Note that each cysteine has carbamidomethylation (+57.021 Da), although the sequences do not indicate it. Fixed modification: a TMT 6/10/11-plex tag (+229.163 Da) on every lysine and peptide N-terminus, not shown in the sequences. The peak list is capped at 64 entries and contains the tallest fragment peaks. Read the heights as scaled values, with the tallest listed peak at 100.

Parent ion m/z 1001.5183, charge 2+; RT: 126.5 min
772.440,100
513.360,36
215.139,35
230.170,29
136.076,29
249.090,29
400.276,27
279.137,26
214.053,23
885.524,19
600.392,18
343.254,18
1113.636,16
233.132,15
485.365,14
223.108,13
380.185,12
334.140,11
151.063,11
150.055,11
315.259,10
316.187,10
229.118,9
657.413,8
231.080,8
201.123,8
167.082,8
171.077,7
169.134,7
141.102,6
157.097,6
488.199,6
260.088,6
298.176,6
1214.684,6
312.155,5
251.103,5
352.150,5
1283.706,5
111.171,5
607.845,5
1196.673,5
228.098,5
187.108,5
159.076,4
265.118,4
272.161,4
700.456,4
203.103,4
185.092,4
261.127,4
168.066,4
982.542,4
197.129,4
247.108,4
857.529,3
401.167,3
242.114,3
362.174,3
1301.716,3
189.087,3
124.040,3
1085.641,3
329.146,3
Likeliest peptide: LGISGDIDLTSASYTM[Oxidation]I 99%
PTMs: oxidation on M16 | Chemical formula: C84[13C]4H145N18[15N]O31S | Error: +2.1 ppm | Intensity explained: 78% | Backbone bonds with an ion: 12 of 16 | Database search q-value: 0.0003 | Protein match: Galectin-3 (LGALS3, P17931) | Position in protein: 234-250 | Organism: Homo sapiens
Peaks accounted for: 136.076 Imm-Y; 159.076 internal-SA; 171.077 internal-TS-18; 189.087 internal-TS; 201.123 internal-IS; 215.139 y2-64; 223.108 internal-SY-28; 229.118 internal-DI; 230.170 whole tag; 231.080 internal-TM[Oxidation]-18; 247.108 internal-YT-18; 249.090 internal-TM[Oxidation]; 251.103 internal-SY; 260.088 internal-SGD; 261.127 y2-18; 265.118 internal-YT; 279.137 y2; 315.259 a1; 316.187 y3-64; 334.140 internal-SYT-18; 343.254 b1; 352.150 internal-SYT; 362.174 y3-18; 380.185 y3; 400.276 b2; 401.167 internal-GDID; 485.365 a3; 513.360 b3; 600.392 b4; 657.413 b5; 772.440 b6; 857.529 a7; 885.524 b7; 982.542 b8-18; 1085.641 a9; 1113.636 b9; 1196.673 b10-18; 1214.684 b10; 1283.706 b11-18; 1301.716 b11

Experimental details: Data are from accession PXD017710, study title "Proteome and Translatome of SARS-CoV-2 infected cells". organism=Homo sapiens. Sample conditions: run type: fraction series; material: cells; fraction: 4. The protein sample was treated with trypsin for digestion. The spectra come from Q Exactive HF, and fragmentation was by HCD.